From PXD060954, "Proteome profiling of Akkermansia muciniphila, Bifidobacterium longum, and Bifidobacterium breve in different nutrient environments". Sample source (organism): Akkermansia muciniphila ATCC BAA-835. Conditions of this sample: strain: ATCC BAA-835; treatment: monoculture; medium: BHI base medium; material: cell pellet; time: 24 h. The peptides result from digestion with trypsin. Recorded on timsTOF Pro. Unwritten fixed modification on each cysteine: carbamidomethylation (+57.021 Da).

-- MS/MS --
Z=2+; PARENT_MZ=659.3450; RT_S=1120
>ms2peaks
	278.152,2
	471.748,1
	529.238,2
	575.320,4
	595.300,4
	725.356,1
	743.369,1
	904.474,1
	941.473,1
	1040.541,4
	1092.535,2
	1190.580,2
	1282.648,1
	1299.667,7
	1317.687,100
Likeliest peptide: KPGMDITPTVMK, 99%
Modified residues: none; Calculated mass: 1316.6832 Da; Source protein: Outer membrane chaperone Skp (OmpH) (Amuc_0405, B2UND1); Residues: 171-182; Taxon: Akkermansia muciniphila; Precursor neutral mass: 1316.675 Da; Cleavage: one end was not made by the enzyme; Stretches of unproven order: G3-M4, I6-T7, P8-T9, M11-K12
Fragment annotation:
ion	m/z
y(2)	278.15
b(5)	529.24
y(5)	575.32
y(11) 2+	595.30
b(7)-H2O	725.36
b(7)	743.37
y(8)	904.47
b(9)	941.47
b(10)	1040.54
y(10)	1092.54
prec	1317.69